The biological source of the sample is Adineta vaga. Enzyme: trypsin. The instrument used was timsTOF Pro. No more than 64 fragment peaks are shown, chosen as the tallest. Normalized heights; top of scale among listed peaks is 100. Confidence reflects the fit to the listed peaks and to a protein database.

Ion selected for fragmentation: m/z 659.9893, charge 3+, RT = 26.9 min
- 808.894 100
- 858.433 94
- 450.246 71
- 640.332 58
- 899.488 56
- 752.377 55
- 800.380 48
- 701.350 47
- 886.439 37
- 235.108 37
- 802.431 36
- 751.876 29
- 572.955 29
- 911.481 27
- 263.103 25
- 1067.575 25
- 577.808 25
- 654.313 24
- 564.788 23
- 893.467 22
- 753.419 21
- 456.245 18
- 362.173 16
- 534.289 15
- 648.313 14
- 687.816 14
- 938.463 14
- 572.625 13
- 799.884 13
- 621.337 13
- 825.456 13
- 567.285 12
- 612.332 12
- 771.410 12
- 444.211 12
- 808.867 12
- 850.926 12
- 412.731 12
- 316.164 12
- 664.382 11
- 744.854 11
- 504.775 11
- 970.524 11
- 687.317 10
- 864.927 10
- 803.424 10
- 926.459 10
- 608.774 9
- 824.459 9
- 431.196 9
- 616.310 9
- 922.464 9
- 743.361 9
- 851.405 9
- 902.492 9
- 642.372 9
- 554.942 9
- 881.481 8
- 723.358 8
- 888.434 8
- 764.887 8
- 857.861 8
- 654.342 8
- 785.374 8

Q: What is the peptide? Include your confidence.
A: DFVNTC(+57.02)LNKDENQRPK
Estimated confidence: very strong

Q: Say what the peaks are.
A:
642.372,y5
771.410,y6
886.439,y7
564.788,y9 2+
621.337,y10 2+
701.350,y11 2+
751.876,y12 2+
808.894,y13 2+
858.433,y14 2+
572.625,y14 3+
263.103,b2
362.173,b3
612.332,y10-H2O 2+
743.361,y12-NH3 2+
799.884,y13-H2O 2+
800.380,y13-NH3 2+
235.108,a2
654.313,precursor-NH3 3+